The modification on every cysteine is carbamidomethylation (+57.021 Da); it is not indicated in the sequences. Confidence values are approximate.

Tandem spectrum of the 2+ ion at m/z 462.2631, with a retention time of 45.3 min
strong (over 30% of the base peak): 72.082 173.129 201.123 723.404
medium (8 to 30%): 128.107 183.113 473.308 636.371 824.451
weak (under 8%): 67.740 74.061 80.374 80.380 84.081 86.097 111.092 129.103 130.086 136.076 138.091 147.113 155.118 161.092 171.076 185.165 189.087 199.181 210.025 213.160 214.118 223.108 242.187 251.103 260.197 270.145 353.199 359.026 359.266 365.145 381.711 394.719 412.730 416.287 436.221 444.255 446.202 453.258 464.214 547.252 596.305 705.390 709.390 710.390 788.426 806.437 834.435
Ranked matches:
- VTSYGGVLK | 99%
PTMs: none; Formula: C42H70N10O13; Calculated monoisotopic mass: 922.5124 Da; Mass error: -0.8 ppm; Share of listed intensity explained: 84%; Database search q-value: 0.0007; Species: Pristionchus pacificus; Order not fixed by the main ion series: none
Interpreted peaks:
72.08 imm V
74.06 imm T
84.08 imm K-NH3
86.10 imm L/I
129.10 y1-H2O
130.09 y1-NH3
136.08 imm Y
147.11 y1
161.09 TS-CO internal
171.08 TS-H2O internal
173.13 a2
183.11 b2-H2O
185.17 VL-CO internal
189.09 TS internal
201.12 b2
213.16 VL internal
214.12 GGV internal
223.11 SY-CO internal
242.19 y2-H2O
251.10 SY internal
260.20 y2
270.15 b3-H2O
353.20 y7-H2O++
359.27 y3
365.15 SYGG internal
412.73 y8++
416.29 y4
453.26 precursor-H2O++
473.31 y5
547.25 b6-H2O
636.37 y6
705.39 y7-H2O
723.40 y7
806.44 y8-H2O
824.45 y8

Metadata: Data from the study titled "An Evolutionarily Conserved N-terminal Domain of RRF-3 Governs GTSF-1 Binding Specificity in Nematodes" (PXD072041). The study covers Caenorhabditis briggsae and Pristionchus pacificus. Experimental condition: material: whole animals (gravid adults); genotype: wild type; treatment: IgG control (rabbit IgG); time: adult; extract: immunoprecipitation. Digest: trypsin. The instrument was Q Exactive Plus, and the fragmentation method was HCD.